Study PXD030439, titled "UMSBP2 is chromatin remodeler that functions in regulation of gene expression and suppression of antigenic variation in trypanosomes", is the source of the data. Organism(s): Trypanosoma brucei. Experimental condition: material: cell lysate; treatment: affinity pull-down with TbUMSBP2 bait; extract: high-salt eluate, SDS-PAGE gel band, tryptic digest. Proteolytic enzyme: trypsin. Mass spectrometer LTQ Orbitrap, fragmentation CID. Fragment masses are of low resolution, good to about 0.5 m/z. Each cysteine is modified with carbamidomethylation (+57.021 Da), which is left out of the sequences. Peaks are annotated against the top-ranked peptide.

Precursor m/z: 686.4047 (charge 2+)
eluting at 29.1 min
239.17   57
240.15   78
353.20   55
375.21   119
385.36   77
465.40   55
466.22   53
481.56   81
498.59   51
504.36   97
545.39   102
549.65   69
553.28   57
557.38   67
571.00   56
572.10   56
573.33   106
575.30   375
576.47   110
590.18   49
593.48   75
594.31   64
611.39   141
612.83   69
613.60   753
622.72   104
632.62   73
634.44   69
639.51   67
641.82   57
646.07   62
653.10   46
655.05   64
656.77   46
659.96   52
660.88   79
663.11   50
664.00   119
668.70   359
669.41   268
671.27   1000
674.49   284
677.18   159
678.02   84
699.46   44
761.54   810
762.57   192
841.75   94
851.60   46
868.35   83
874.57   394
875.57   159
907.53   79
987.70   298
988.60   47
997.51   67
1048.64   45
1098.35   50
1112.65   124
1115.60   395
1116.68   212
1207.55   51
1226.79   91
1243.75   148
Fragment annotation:
375.21	y3 +SIR
504.36	y4 +E
575.30	y5 +A
674.49	y6 +V
761.54	y7 +S
874.57	y8 +L
987.70	y9 +L
1115.60	y10 +Q
1243.75	y11 +Q
622.72	y11^2
385.36	b3 +KQQ
611.39	b5 +LL
868.35	b8 +SVA
997.51	b9 +E
557.38	y5-H2O
1226.79	y11-NH3
613.60	y11-H2O^2
239.17	b2-H2O
240.15	b2-NH3
593.48	b5-H2O
851.60	b8-NH3
576.47	y5+i
762.57	y7+i
875.57	y8+i
988.60	y9+i
1116.68	y10+i
Possible identities:
1. KQQLLSVAESIR	high, 99%
Molecular formula: C59H106N18O19 | Explained intensity: 57% | From protein: Peptidase T, putative (Tb07.2F2.590, Q57VI4) | Residues: 285-296 | Measured neutral mass: 1370.795 Da | Residues whose order the peaks leave open: S10-R12